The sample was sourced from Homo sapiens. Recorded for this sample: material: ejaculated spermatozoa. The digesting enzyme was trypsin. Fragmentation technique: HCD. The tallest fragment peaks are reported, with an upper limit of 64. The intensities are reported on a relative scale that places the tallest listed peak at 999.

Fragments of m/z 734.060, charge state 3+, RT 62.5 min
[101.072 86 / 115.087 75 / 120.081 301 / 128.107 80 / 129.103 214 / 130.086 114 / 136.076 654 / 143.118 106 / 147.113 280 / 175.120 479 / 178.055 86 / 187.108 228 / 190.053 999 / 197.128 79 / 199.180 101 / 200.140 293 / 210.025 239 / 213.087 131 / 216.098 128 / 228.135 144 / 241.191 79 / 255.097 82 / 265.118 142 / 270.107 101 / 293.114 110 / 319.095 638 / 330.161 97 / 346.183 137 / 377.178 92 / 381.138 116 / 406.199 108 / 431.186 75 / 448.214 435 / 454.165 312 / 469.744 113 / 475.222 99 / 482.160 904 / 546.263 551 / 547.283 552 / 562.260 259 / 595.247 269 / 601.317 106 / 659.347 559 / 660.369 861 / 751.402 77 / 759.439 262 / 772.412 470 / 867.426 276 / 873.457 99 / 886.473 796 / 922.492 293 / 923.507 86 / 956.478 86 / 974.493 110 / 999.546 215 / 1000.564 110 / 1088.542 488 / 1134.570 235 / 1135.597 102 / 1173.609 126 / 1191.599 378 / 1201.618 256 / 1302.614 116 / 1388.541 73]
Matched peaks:
- y8+, 886.473
- y6+, 659.347
- y5+, 546.263
- b9+, 1088.542
- y1+, 175.120
- b6+, 772.412
- immonium F, 120.081
- b4+, 562.260
- b10+, 1201.618
- y9+, 999.546
- y5-NH3++, 265.118
- y3+, 346.183
- b8+, 974.493
- b10++, 601.317
- b7+, 873.457
- b3+, 475.222
- b5++, 330.161
- b8-H2O+, 956.478
Putative peptide: (+42.01)-ERFSPLTTNLINLLAENGR
Probability: 0.99
Modifications: acetylation on the N-terminus
Chemical formula: C96H158N28O31
Calculated mass: 2199.1648 Da
Explained intensity: 32%
Bonds covered: 13 of 18
Species: Homo sapiens
Observed mass: 2199.158 Da